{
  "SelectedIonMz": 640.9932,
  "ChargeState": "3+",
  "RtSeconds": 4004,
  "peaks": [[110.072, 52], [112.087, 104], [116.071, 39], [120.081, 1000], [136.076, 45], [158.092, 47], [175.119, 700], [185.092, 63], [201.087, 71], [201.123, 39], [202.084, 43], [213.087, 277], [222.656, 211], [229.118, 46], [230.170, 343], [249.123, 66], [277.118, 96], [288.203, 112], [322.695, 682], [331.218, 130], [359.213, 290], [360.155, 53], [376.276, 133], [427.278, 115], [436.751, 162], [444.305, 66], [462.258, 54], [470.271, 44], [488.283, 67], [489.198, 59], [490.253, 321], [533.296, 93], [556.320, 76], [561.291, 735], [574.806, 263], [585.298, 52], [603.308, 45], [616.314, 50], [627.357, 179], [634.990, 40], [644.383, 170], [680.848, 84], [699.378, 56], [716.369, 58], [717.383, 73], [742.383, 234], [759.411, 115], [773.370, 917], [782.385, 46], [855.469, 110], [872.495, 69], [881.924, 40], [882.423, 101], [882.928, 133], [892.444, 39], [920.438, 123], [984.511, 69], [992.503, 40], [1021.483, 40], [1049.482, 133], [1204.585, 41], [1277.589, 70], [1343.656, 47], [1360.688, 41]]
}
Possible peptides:
1. [+229.1629]-EMAPDFELDAELRR	near certain, 99%
Modified residues: a TMT 6/10/11-plex tag on the N-terminus | Chemical formula: C80[13C]4H134N21[15N]O27S | Mass error: -1.9 ppm | Matched intensity: 88% | Bond coverage: 11 of 13 | Protein: Titin (TTN, A0A5F5PKC5) | Protein positions: 21661-21674 | Measured neutral mass: 1919.958 Da | Residues the ladder does not order: P4-D5, A10-E11
What each peak is:
- 112.087: imm(R-NH3)
- 120.081: imm(F)
- 158.092: y_1-NH3
- 175.119: y_1
- 185.092: internal-PD-CO
- 201.087: internal-AE
- 201.123: internal-LD-CO
- 213.087: internal-PD
- 222.656: y_3^2
- 229.118: internal-LD
- 230.170: whole tag
- 249.123: internal-FE-CO
- 277.118: internal-FE
- 322.695: y_5^2
- 331.218: y_2
- 359.213: b_1
- 360.155: internal-PDF
- 427.278: y_3-NH3
- 436.751: y_7^2
- 444.305: y_3
- 462.258: a_2
- 470.271: internal-AELR
- 489.198: internal-PDFE
- 490.253: b_2
- 533.296: a_3
- 556.320: y_4-NH3
- 561.291: b_3
- 574.806: y_9^2
- 627.357: y_5-NH3
- 634.990: precursor-H2O^3
- 644.383: y_5
- 680.848: y_11^2
- 716.369: y_12^2
- 742.383: y_6-NH3
- 759.411: y_6
- 773.370: b_5
- 855.469: y_7-NH3
- 872.495: y_7
- 892.444: a_6
- 920.438: b_6
- 984.511: y_8-NH3
- 1021.483: a_7
- 1049.482: b_7
- 1277.589: b_9
- 1343.656: y_11-NH3
- 1360.688: y_11

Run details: The sample derives from Equus caballus. The study asks which molecular changes drive myofibrillar myopathy (MFM) in Warmblood horses. Gluteus medius biopsies from 5 MFM and 4 control Warmblood horses were profiled by TMT10 quantitative proteomics alongside a separate mRNA-seq dataset. The sample: strain: Warmblood; material: gluteus medius muscle; mixed groups: myofibrillar myopathy and control horses in one TMT10 set; extract: RIPA buffer protein extract, tryptic peptides. Cleavage enzyme: trypsin. Which instrument? Q Exactive HF.